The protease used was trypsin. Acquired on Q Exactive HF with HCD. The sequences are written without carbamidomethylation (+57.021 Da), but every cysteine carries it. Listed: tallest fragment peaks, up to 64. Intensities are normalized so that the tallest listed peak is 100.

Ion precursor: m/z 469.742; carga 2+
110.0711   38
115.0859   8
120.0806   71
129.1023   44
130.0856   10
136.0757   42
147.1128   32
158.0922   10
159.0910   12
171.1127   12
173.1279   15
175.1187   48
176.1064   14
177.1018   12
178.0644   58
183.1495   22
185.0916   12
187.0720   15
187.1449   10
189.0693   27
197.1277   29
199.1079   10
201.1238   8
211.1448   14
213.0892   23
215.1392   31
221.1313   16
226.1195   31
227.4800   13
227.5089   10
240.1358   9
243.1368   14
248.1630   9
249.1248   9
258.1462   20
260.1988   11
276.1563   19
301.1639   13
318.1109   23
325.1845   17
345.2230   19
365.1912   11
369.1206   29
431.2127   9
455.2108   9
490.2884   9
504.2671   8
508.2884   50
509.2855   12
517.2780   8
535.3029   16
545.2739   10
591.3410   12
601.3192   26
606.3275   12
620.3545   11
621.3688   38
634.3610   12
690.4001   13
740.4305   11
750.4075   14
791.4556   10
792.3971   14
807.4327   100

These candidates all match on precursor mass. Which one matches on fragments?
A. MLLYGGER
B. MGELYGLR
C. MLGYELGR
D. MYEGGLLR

MGELYGLR, option B. Matches (b and y ions) = 2 for A, 8 for B, 3 for C and 2 for D.

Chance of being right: 0.99
Fragment ions: 136.0757 = imm(Y), 158.0922 = y1-17, 175.1187 = y1, 189.0693 = b2, 318.1109 = b3, 345.2230 = y3, 508.2884 = y4, 621.3688 = y5, 750.4075 = y6, 807.4327 = y7